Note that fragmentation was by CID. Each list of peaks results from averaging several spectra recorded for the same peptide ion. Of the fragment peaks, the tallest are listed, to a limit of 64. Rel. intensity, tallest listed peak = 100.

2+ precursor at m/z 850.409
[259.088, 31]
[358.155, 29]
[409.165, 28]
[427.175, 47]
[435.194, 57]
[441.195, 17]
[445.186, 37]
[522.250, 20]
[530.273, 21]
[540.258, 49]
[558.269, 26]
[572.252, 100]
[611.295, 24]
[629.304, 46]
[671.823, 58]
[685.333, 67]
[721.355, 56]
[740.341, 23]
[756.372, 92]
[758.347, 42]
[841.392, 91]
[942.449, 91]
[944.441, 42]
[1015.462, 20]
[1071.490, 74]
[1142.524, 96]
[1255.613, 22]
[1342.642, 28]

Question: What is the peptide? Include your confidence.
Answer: EEVSLAEWALHC[Carbamidomethyl]QK
Probability correct: 0.99

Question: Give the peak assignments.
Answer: 435.194 = y3; 572.252 = y4; 685.333 = y5; 756.372 = y6; 942.449 = y7; 1071.490 = y8; 1142.524 = y9; 1255.613 = y10; 1342.642 = y11; 671.823 = y11(2+); 721.355 = y12(2+); 259.088 = b2; 358.155 = b3; 445.186 = b4; 558.269 = b5; 629.304 = b6; 758.347 = b7; 1015.462 = b9; 427.175 = b4-H2O; 540.258 = b5-H2O; 611.295 = b6-H2O; 740.341 = b7-H2O; 530.273 = a5; 841.392 = p-H2O(2+)

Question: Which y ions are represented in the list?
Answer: y3, y4, y5, y6, y7, y8, y9, y10, y11 and y12.

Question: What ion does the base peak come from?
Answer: It is y4 at m/z 572.252: the last 4 residues (HCQK), charge 1+.

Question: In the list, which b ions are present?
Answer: b2, b3, b4, b5, b6, b7 and b9.

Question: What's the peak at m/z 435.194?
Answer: m/z 435.194 is due to y3, that is, the last 3 residues (CQK), charge 1+.